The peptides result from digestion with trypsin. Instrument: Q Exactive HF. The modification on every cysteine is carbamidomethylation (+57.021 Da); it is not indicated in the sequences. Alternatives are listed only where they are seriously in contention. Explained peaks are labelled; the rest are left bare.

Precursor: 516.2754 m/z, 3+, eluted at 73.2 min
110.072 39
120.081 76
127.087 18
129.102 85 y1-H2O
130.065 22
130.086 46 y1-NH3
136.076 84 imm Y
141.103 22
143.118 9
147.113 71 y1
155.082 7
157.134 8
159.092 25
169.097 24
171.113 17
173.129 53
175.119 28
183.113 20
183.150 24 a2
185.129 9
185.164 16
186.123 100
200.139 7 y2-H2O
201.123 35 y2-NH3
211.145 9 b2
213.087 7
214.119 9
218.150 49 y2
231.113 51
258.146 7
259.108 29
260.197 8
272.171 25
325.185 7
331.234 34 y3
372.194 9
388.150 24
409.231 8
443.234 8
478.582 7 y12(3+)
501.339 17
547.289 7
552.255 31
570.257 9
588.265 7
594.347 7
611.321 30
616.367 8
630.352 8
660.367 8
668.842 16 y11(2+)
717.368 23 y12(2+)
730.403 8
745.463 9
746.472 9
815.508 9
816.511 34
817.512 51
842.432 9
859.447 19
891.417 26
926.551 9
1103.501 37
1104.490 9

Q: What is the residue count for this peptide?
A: It contains 13 residues.

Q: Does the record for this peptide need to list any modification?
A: Modifications to report: none.

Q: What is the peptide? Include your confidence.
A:
1. IPDVRDYELDLAK [90%]
2. IPDVRDYEDLLAK [5%]
The peaks leave doubt about the order of one residue pair.